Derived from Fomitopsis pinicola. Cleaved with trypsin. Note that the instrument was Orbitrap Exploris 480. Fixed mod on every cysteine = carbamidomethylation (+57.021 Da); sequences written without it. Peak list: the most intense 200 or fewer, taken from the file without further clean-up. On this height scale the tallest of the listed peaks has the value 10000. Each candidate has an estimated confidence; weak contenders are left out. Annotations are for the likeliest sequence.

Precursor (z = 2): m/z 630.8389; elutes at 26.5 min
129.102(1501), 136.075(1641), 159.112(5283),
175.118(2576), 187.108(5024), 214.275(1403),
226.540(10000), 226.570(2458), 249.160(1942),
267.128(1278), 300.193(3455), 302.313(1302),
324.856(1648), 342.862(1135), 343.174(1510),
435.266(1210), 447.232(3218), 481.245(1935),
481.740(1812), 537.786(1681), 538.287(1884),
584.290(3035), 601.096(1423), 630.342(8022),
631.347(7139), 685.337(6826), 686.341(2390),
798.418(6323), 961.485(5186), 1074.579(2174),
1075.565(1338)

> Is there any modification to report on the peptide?
Modifications to report: none.

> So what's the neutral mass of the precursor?
1259.663 Da, i.e. (m/z − 1.00728) × 2.

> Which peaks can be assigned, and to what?
136.08 Y immonium; 159.11 a2; 175.12 y1; 187.11 b2; 300.19 b3; 343.17 y7++; 447.23 y5; 481.25 y9++; 537.79 y10++; 538.29 y10++ M+1; 584.29 y6; 685.34 y7; 686.34 y7 M+1; 798.42 y8; 961.49 y9; 1074.58 y10

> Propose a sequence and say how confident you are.
SVLYLTHGASGR
Posterior probability: 99%

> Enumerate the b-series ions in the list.
b2 and b3.

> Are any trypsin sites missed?
Zero.

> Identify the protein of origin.
phosphatidylserine decarboxylase (FOMPIDRAFT_140862, S8F1Y4, Fomitopsis schrenkii), residues 245 to 256.

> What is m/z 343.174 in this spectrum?
m/z 343.174 is y7++: the last 7 residues (THGASGR), charge 2+.